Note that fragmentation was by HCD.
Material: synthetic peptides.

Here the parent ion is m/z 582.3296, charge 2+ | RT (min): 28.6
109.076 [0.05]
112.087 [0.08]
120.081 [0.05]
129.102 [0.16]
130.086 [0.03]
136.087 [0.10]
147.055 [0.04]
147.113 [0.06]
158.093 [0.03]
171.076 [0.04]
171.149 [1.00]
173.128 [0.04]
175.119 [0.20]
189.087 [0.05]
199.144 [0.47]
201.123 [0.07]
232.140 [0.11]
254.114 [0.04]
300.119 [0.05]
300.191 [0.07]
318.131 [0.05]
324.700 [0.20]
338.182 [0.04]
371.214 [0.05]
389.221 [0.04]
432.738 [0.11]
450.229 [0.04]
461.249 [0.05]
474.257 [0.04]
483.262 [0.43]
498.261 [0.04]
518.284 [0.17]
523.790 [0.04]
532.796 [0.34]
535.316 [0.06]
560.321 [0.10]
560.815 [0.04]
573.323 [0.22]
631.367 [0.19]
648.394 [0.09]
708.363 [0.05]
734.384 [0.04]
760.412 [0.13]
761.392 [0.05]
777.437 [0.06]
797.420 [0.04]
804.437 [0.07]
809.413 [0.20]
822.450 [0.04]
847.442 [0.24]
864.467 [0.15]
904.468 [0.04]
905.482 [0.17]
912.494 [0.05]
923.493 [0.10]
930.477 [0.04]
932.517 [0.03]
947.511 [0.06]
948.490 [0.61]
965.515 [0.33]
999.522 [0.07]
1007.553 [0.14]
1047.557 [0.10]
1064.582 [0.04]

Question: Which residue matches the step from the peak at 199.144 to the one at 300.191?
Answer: It works out to 101.047, which fits threonine (T) (residue mass 101.048).

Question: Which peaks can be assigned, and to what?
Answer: {"a_2": 171.149, "y_8-NH3": 948.490, "b_2": 199.144, "y_8²⁺": 483.262, "y_9²⁺": 532.796, "y_8": 965.515, "y_7-NH3": 847.442, "precursor-H2O²⁺": 573.323, "y_1": 175.119, "y_5²⁺": 324.700, "y_5-NH3": 631.367, "y_4-NH3": 518.284, "y_7": 864.467, "y_6-NH3": 760.412, "y_2": 232.140, "y_7²⁺": 432.738, "y_9-NH3": 1047.557, "y_5": 648.394, "Imm-R-NH3": 112.087, "int(VT)": 201.123, "b_3": 300.191, "y_6": 777.437, "y_8-H2O": 947.511, "int(TS)": 189.087, "int(TSE-H2O)": 300.119, "int(TSE)": 318.131, "y_3-NH3": 371.214, "Imm-F": 120.081, "y_9-H2O²⁺": 523.790, "int(TS-H2O)": 171.076, "y_9": 1064.582, "y_8-H2O²⁺": 474.257, "b_5-H2O": 498.261, "int(VT-CO)": 173.128, "y_6²⁺": 389.221, "y_1-NH3": 158.093, "b_8": 932.517}

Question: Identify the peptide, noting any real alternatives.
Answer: VVTSEIFRGR
Est. probability: 99%

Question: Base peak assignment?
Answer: The peak at m/z 171.149 is the ion a_2, which here means the first 2 residues (VV), charge 1+, minus CO.

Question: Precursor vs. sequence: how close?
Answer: theoretical_mz=582.3302; error=-1.0 ppm.